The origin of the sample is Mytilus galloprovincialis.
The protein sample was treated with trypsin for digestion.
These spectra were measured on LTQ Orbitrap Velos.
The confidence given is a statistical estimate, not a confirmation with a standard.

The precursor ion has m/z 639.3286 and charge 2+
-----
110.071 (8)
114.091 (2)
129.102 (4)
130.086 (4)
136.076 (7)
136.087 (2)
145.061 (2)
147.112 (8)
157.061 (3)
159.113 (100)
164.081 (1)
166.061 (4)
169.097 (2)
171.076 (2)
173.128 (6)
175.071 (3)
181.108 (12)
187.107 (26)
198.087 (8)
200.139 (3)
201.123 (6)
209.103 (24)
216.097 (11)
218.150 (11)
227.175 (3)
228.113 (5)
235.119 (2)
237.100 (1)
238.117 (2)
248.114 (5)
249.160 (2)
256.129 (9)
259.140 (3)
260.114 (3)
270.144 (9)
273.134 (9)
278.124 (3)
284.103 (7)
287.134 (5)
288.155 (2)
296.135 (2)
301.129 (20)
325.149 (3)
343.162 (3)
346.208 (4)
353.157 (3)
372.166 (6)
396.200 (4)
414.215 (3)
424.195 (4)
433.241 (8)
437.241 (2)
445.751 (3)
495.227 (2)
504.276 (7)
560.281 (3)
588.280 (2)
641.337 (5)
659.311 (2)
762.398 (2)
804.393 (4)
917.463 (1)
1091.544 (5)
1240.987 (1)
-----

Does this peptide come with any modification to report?
Nope.

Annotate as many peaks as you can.
147.112  y1
218.150  y2
346.208  y4
433.241  y5
504.276  y6
641.337  y7
804.393  y8
1091.544  y11
187.107  b2
129.102  y1-H2O
130.086  y1-NH3
200.139  y2-H2O
201.123  y2-NH3
169.097  b2-H2O
256.129  b3-H2O
343.162  b4-H2O
159.113  a2
145.061  internal SG
157.061  internal SS-H2O
175.071  internal SS
181.108  internal HA-CO
198.087  internal ASG-H2O
209.103  internal HA
216.097  internal ASG
270.144  internal SSL-H2O
273.134  internal YH-CO
278.124  internal HAS-H2O
287.134  internal ASGA
288.155  internal SSL
296.135  internal HAS
301.129  internal YH
353.157  internal HASG
372.166  internal YHA
414.215  internal LYH
110.071  imm. H
136.076  imm. Y

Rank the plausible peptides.
SVSSLYHASGAAK, secure